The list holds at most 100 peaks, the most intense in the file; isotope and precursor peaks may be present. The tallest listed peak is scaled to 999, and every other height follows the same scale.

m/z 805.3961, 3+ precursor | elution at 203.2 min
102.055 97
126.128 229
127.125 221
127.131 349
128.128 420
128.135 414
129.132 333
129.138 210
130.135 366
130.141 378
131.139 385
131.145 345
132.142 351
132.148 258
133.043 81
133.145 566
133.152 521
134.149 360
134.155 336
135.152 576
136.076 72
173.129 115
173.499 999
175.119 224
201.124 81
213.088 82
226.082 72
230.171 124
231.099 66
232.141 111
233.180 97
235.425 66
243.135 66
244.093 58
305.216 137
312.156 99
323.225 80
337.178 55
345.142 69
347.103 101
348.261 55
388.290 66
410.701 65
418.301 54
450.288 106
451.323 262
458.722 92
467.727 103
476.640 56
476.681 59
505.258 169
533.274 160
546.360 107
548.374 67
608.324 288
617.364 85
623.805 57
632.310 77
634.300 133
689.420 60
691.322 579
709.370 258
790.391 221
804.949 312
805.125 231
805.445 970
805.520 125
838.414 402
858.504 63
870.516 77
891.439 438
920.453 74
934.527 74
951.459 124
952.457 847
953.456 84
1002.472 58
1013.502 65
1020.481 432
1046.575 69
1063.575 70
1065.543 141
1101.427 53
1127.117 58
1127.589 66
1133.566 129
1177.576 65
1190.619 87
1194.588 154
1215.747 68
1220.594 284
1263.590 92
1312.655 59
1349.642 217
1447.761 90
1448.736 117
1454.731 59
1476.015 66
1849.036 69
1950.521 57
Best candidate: [TMTpro]-SSETENIESLETVGEC[Carbamidomethyl]LGR
Confidence in the match: 99%
Mods: a TMTpro tag on the N-terminus and carbamidomethylation on C16; Share of listed intensity explained: 67%; Protein: Nestin (Nes, Q6P5H2); Taxon: Mus musculus; Precursor neutral mass: 2413.166 Da; Order taken from the database: S1-E3, C16-L17
Interpreted peaks:
  102.055 imm E
  126.128 reporter
  127.125 reporter
  127.131 reporter
  128.128 reporter
  128.135 reporter
  129.132 reporter
  129.138 reporter
  130.135 reporter
  130.141 reporter
  131.139 reporter
  131.145 reporter
  132.142 reporter
  132.148 reporter
  133.043 imm C(cam)
  133.145 reporter
  133.152 reporter
  134.149 reporter
  134.155 reporter
  135.152 reporter
  173.129 internal SL-CO
  175.119 y1
  201.124 internal SL
  213.088 internal ET-H2O
  226.082 internal EN-H2O
  231.099 internal ET
  232.141 y2
  243.135 internal IE
  244.093 internal EN
  305.216 cleaved tag
  345.142 internal TEN
  347.103 internal GEC[Carbamidomethyl]
  505.258 y4
  608.324 b3
  634.300 y5
  691.322 y6
  709.370 b4
  790.391 y7
  838.414 b5
  891.439 y8
  952.457 b6
  953.456 b6 isotope
  1002.472 y9-H2O
  1020.481 y9
  1065.543 b7
  1133.566 y10
  1194.588 b8
  1220.594 y11
  1349.642 y12

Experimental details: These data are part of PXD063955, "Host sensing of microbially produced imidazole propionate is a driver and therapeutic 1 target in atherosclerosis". Organism of origin: Mus musculus. Protease for the digest: trypsin. Acquisition details: instrument Orbitrap Fusion, fragmentation HCD.